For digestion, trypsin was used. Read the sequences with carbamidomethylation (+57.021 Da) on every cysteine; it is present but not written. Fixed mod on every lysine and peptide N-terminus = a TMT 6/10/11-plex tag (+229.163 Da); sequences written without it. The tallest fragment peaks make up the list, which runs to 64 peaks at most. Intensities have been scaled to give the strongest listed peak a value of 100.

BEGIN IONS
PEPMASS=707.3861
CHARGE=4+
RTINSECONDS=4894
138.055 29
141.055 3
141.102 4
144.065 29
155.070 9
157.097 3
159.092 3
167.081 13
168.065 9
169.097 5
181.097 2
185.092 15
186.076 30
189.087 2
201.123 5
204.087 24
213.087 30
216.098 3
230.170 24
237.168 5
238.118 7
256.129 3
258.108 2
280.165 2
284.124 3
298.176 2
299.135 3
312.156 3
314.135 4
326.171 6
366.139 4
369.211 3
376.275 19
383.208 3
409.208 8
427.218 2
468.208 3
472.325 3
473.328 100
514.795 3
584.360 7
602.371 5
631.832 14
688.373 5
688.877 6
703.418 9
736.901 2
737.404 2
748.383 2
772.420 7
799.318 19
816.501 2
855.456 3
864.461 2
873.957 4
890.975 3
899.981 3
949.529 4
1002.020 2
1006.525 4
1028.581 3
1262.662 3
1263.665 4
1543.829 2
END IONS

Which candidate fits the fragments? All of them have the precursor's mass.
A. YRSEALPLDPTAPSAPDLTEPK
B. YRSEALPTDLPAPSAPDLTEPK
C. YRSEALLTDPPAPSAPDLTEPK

YRSEALPTDLPAPSAPDLTEPK, labeled B. b and y ions that find a matching peak: 16 for A, 19 for B and 16 for C.

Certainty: 99%
Explained peaks:
230.170,intact tag
237.168,y2++
238.118,internal-APS-H2O
256.129,internal-APS
284.124,internal-APD
314.135,internal-PTD
326.171,internal-DLP
376.275,y1
383.208,b4++
427.218,internal-LPTD
468.208,internal-PSAPD
473.328,y2
514.795,y7++
584.360,y3-H2O
602.371,y3
631.832,b9++
688.373,b10++
688.877,b10++ 13C
703.418,y4
736.901,b11++
737.404,b11++ 13C
748.383,b4-NH3
772.420,b12++
816.501,y5
855.456,b14-H2O++
864.461,b14++
890.975,y15++
899.981,b15++
949.529,b6
1028.581,y7
1262.662,b9
1263.665,b9 13C
1543.829,b12